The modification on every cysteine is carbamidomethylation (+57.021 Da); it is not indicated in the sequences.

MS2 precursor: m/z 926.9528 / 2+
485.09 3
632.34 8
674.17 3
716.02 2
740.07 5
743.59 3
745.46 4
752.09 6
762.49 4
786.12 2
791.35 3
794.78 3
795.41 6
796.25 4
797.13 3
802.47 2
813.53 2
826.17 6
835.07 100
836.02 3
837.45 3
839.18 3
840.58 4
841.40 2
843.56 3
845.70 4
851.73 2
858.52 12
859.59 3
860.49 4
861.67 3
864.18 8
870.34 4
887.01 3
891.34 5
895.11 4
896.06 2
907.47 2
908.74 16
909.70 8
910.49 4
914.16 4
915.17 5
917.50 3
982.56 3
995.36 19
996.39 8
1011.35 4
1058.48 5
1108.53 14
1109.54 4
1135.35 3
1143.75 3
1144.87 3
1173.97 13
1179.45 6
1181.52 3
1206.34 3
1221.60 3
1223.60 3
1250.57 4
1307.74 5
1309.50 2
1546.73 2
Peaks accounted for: 632.34 = y4 | 745.46 = b8 | 795.41 = y5 | 796.25 = y5 13C | 835.07 = y14 2+ | 840.58 = b9-H2O | 841.40 = b9-H2O 13C | 858.52 = b9 | 859.59 = b9 13C | 907.47 = y6-NH3 | 995.36 = y7 | 996.39 = y7 13C | 1108.53 = y8 | 1109.54 = y8 13C | 1221.60 = b12 | 1250.57 = y10 | 1307.74 = y11
Ranking:
* LAPYTGAAIAEYFM[+15.9949]YR, probability 0.99
Chemical formula: C87H125N19O24S
Share of listed intensity explained: 51%
Bonds covered: 7 of 15
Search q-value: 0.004
Observed mass: 1851.891 Da
Cleavage: one end was not made by the enzyme
Stretches of unproven order: L1-A2, P3-T5, A10-E11, F13-R16

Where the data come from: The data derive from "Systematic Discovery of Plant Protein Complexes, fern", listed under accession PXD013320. Biological source: Ceratopteris richardii. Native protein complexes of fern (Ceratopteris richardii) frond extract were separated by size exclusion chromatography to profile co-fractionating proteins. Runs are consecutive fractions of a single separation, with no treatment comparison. Enzyme: trypsin. The instrument in this experiment was Orbitrap Fusion. Fragments were measured at unit resolution, so match them within 0.5 m/z.